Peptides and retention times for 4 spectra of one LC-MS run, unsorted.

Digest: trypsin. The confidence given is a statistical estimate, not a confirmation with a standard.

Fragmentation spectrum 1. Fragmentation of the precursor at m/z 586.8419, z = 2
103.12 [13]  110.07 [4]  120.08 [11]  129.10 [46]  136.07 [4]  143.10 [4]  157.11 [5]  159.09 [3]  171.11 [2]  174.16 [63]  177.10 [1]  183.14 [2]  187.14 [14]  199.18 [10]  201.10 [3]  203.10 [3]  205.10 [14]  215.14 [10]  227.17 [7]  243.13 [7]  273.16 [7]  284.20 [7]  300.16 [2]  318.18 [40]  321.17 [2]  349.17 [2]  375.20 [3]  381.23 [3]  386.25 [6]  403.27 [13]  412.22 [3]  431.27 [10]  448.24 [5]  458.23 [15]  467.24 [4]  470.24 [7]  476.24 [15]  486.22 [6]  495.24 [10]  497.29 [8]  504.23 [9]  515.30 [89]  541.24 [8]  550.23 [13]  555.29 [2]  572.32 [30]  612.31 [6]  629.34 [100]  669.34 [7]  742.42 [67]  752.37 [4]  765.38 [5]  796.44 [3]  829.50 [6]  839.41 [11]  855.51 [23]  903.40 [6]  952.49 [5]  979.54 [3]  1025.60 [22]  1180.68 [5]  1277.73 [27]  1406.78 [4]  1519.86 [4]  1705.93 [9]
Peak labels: {"y7": 629.34, "y8": 742.42, "b3": 318.18, "y6": 572.32, "y9": 855.51, "y11": 1025.60, "b2": 205.10, "F immonium": 120.08, "b4": 431.27, "internal-GLL": 284.20, "y7-NH3": 612.31, "y6-NH3": 555.29, "a2": 177.10}
Peptide candidates:
* FGLLIGPGGSVR (confidence 98%)
Looks chimeric with: TLLEAIDAIEPPTRPTDKPLR (4+, m/z 587.33): b2 215.14, y10 1180.68, y11 1277.73, y12 1406.78, y13 1519.86, y15 1705.93
Recorded at 46.7 min

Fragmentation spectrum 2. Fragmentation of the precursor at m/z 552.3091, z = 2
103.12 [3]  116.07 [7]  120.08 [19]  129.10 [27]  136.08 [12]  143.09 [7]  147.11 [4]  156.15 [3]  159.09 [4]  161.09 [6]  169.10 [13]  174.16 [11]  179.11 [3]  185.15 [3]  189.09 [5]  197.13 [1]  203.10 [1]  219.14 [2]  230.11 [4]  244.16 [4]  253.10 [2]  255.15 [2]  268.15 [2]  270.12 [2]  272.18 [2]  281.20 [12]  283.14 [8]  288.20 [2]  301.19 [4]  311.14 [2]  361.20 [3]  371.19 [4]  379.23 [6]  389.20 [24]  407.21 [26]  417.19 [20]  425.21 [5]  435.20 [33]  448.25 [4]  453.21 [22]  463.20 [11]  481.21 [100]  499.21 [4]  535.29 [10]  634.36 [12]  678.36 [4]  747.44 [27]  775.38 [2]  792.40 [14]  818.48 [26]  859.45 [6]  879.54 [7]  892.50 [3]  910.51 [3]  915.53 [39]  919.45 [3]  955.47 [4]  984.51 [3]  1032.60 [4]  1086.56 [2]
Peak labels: {"y9": 915.53, "y7": 747.44, "y1-H2O": 129.10, "y8": 818.48, "F immonium": 120.08, "y6": 634.36, "y5": 535.29, "a2": 161.09, "b2": 189.09, "y1": 147.11, "y3": 301.19, "y4": 448.25, "y5^2": 268.15}
Peptide candidates:
* STPALVSFGPK (confidence 99%)
Recorded at 33.5 min

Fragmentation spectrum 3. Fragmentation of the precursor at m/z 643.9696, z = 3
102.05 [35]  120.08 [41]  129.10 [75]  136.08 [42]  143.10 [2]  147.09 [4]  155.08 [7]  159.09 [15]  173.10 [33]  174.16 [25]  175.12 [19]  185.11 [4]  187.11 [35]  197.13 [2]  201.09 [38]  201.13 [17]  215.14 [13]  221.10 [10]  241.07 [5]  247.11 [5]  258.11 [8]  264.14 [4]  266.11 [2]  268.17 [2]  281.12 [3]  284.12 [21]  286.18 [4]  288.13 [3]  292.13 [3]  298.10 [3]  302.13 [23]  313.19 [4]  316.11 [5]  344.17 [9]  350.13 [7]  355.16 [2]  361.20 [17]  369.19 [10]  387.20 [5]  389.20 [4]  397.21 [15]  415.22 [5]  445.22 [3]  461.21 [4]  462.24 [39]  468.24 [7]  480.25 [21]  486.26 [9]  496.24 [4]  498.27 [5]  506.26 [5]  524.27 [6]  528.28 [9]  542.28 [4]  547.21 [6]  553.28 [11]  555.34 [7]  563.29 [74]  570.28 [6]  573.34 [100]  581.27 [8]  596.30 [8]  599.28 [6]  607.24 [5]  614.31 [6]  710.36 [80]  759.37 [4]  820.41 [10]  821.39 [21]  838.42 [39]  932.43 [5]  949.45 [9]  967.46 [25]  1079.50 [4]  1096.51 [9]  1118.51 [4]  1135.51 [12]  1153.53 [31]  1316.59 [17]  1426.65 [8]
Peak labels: {"y5": 710.36, "y4": 563.29, "Y immonium": 136.08, "F immonium": 120.08, "y6": 838.42, "y3": 462.24, "b2": 201.09, "E immonium": 102.05, "y9": 1153.53, "y7": 967.46, "b3": 302.13, "b3-H2O": 284.12, "y6-NH3": 821.39, "y1": 175.12, "y10": 1316.59, "y2": 361.20, "b4-H2O": 397.21, "internal-TL": 215.14, "y9-H2O": 1135.51, "y6-H2O": 820.41, "b5": 486.26, "y7-H2O": 949.45, "y2-NH3": 344.17, "y8": 1096.51, "internal-EQ": 258.11, "y11-H2O": 1426.65, "b6-H2O": 596.30, "internal-YGE": 350.13, "b5-H2O": 468.24, "b6": 614.31, "internal-GEE": 316.11, "b4": 415.22, "internal-LAQ": 313.19, "internal-QY-CO": 264.14, "internal-TLA": 286.18, "b7-H2O": 759.37, "internal-QY": 292.13, "y3-NH3": 445.22, "internal-GEE-H2O": 298.10, "internal-TW": 288.13, "internal-TLA-H2O": 268.17, "internal-TL-H2O": 197.13}
Peptide candidates:
* AETLAQYGEEQFTTWR (confidence 99%)
Recorded at 49.3 min

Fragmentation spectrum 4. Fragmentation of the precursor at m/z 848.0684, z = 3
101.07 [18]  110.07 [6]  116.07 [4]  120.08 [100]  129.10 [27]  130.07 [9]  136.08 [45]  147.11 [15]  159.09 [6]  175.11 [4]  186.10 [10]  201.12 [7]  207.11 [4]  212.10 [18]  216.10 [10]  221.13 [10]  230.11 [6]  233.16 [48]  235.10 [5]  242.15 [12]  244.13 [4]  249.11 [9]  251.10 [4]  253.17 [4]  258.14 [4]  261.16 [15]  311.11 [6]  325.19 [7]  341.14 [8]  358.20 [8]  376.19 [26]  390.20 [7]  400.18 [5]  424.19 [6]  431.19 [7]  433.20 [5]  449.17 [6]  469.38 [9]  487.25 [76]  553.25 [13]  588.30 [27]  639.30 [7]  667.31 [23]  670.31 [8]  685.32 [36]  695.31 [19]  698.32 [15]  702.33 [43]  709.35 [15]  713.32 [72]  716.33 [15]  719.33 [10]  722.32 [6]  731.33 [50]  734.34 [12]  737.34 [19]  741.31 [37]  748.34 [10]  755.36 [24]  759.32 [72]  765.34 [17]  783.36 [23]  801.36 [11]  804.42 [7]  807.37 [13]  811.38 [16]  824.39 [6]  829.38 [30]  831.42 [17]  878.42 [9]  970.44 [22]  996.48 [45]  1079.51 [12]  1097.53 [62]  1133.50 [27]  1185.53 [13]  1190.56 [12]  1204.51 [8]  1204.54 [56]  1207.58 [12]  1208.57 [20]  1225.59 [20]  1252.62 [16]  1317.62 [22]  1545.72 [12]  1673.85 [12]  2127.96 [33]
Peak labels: {"F immonium": 120.08, "y4": 487.25, "y9": 1097.53, "b10": 1204.54, "a2": 233.16, "y8": 996.48, "Y immonium": 136.08, "y6": 702.33, "y6-NH3": 685.32, "b9": 1133.50, "y1-H2O": 129.10, "y5": 588.30, "b3": 376.19, "b11": 1317.62, "b8": 970.44, "y10-NH3": 1208.57, "y10": 1225.59, "internal-PN": 212.10, "Q immonium": 101.07, "b13-NH3^2": 765.34, "y1": 147.11, "b2": 261.16, "b7": 807.37, "internal-LQ": 242.15, "y10-H2O": 1207.58, "y9-H2O": 1079.51, "internal-NT": 216.10, "internal-PNE": 341.14, "y3": 390.20, "y4^2": 244.13, "y2-H2O": 258.14}
Peptide candidates:
* FLDMGKDYYALQTFFNTPNEK (confidence 99%)
Recorded at 67.1 min